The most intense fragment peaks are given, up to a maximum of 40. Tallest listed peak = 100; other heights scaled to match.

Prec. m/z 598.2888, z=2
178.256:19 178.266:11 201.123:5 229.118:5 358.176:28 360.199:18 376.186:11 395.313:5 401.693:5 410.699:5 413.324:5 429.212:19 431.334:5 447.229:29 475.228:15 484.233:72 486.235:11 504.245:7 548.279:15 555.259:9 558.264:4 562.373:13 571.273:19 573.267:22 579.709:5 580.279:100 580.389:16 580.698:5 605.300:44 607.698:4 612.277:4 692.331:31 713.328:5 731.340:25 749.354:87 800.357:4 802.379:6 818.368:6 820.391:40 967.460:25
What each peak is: y3 +GQR = 360.199, y5 +TS = 548.279, y6 +G = 605.300, y7 +S = 692.331, y9 +AG = 820.391, y9^2+ = 410.699, y10 +F = 967.460, y10^2+ = 484.233, b2 +EV = 229.118, b3 +F = 376.186, b5 +AG = 504.245, b8 +SGT = 749.354, y9-18 = 802.379, y9-18^2+ = 401.693, y10-18^2+ = 475.228, b3-18 = 358.176, b4-18 = 429.212, b5-18 = 486.235, b6-18 = 573.267, b8-18 = 731.340, b9-18 = 818.368, a2 = 201.123
Match: EVFAGSGTSGQR 99%
Molecular formula: C49H78N16O19
Organism: Homo sapiens
Neutral mass: 1194.563 Da
Order not shown by the fragments: E1-V2, A4-G5, G10-R12

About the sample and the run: Species sampled: Homo sapiens. No digest: the peptides were measured without adding a protease. Fragmentation: CID; instrument: Orbitrap Fusion Lumos.